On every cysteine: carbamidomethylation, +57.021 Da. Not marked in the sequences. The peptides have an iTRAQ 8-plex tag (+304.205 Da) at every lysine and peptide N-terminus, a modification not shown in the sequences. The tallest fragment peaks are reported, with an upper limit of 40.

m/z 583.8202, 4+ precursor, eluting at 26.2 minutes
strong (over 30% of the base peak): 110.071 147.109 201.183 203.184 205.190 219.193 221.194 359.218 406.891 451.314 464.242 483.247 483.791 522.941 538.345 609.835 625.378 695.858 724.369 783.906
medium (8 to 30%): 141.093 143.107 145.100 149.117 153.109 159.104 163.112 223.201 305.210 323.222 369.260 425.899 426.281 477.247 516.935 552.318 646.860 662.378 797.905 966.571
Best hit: KNDHDGDGFISSK
Conf.: firm, 99%
Modifications: only the fixed ones
Error: -3.0 ppm
Bonds covered: 12 of 12
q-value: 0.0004
Measured neutral mass: 2331.252 Da
Stretches of unproven order: none
What each peak is: 110.07: imm(H) | 483.79: b3^2+ | 483.25: b8^3+ | 625.38: y3 | 464.24: b7^3+ | 724.37: b8^2+ | 451.31: y1 | 538.35: y2 | 406.89: b5^3+ | 695.86: b7^2+ | 609.84: b5^2+ | 305.21: intact tag | 966.57: b3 | 552.32: b4^2+ | 425.90: b6^3+ | 369.26: b1^2+ | 797.91: b9^2+ | 426.28: b2^2+

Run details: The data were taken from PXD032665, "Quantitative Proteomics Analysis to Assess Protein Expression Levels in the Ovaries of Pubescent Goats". Species sampled: Capra hircus. Experimental condition: strain: Anhui white goat; material: ovary; itraq mix: prepubertal and pubertal ovaries. Proteins were cut into peptides with trypsin. The experiment used Q Exactive HF as its mass spectrometer.